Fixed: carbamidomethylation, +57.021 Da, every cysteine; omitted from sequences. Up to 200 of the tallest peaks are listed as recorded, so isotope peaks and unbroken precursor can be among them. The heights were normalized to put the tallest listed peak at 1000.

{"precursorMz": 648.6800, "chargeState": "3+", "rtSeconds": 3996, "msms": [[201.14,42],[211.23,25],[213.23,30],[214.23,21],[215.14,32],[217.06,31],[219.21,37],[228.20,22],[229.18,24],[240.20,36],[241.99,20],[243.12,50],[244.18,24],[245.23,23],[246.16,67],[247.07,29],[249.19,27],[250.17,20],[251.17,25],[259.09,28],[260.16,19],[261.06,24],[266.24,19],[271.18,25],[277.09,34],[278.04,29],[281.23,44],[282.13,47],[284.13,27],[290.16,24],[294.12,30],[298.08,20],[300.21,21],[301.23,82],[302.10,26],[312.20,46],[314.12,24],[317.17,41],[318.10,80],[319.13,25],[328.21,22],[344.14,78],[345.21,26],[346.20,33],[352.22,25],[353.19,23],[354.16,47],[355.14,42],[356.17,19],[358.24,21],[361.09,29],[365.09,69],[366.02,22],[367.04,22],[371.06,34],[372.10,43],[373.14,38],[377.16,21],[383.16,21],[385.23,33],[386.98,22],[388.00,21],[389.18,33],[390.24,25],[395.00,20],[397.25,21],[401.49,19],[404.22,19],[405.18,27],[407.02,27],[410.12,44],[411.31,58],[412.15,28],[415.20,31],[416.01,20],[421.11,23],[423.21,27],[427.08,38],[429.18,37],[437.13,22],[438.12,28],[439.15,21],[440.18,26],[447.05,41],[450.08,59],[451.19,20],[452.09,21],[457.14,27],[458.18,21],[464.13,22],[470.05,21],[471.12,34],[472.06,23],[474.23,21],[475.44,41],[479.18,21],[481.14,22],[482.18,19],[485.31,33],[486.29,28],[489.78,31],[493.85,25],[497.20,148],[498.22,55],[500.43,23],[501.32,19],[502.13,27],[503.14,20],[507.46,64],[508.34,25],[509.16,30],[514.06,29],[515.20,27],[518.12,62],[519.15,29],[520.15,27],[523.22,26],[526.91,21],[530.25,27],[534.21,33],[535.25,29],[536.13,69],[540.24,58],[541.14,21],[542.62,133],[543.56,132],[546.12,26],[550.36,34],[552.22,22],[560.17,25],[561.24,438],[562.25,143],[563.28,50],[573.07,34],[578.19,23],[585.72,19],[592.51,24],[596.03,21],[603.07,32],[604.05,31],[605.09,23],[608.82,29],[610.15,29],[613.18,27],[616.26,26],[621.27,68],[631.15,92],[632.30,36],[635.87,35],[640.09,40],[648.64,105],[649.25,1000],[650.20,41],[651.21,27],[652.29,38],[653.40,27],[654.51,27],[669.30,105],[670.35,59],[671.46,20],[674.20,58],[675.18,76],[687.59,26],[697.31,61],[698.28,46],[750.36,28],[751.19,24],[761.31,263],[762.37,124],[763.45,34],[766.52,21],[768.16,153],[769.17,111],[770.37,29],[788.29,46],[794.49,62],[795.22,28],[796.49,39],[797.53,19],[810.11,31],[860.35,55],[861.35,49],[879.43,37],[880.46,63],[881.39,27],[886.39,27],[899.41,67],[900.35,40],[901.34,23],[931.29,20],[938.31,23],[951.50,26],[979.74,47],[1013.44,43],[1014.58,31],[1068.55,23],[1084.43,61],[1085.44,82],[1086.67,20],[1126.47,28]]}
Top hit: PTIVEEVMNAVSIPVM(ox)AK
Confidence: near certain
Modified residues: oxidation on M16
Molecular formula: C85H146N20O27S2
Monoisotopic mass: 1943.0108 Da
Error: +3.8 ppm
Intensity explained: 24%
Backbone bonds with an ion: 13 of 17
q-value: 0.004
Protein match: Pyridoxal 5'-phosphate synthase subunit PdxS (pdxS, P37527)
Location: 64-81
Cleavage: one end was not made by the enzyme
Assigned peaks: 281.23: y5(2+) | 312.20: b3 | 365.09: y3 | 366.02: y3 13C | 411.31: b4 | 464.13: y4 | 507.46: b9(2+) | 540.24: b5 | 541.14: b5 13C | 542.62: b10(2+) | 561.24: y5 | 562.25: y5 13C | 669.30: b6 | 670.35: b6 13C | 674.20: y6 | 761.31: y7 | 762.37: y7 13C | 768.16: b7 | 860.35: y8 | 899.41: b8 | 900.35: b8 13C | 1013.44: b9 | 1014.58: b9 13C | 1084.43: b10

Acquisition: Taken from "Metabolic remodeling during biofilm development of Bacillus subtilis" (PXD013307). The sample was taken from Bacillus subtilis subsp. subtilis NCIB 3610 = ATCC 6051 = DSM 10. The sample: strain: NCIB 3610; material: pellicle biofilm cells; time: 28 h. Proteins were digested with trypsin. The experiment used HCD for fragmentation. Fragments were measured at unit resolution, so match them within 0.5 m/z.